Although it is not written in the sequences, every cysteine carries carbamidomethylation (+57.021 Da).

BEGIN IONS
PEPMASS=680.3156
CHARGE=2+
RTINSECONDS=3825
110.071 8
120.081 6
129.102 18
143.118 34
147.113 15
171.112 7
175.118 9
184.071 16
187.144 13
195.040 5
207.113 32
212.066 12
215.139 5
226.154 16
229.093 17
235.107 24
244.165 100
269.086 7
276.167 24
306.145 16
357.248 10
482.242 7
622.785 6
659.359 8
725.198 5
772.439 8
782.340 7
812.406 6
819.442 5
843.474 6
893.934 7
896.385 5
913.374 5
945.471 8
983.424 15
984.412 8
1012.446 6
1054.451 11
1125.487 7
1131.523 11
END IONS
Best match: NNGEDNDMLIPK
Confidence: highly likely, 90%
Chemical formula: C55H90N16O22S
Mass error: +2.2 ppm
Matched intensity: 38%
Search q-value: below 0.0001
Protein match: Dihydrolipoyl dehydrogenase (BATR1942_10335, A0ABN3ZAN1)
Organism: Bacillus atrophaeus
Measured neutral mass: 1358.617 Da
Stretches of unproven order: G3-E4, D5-L9
Fragment assignments: y1 (147.113); y2 (244.165); y3 (357.248); y8 (945.471); b2 (229.093); y1-H2O (129.102); y2-H2O (226.154); b2-NH3 (212.066); b3-NH3 (269.086)

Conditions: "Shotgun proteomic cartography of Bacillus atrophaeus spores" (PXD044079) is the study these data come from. Taxon: Bacillus atrophaeus ATCC 9372. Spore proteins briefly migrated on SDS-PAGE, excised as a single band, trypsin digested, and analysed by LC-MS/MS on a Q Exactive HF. Conditions of this sample: strain: ATCC 9372; material: spores; extract: SDS-PAGE single band, trypsin digest. Digestion enzyme: trypsin. The instrument used was Q Exactive HF.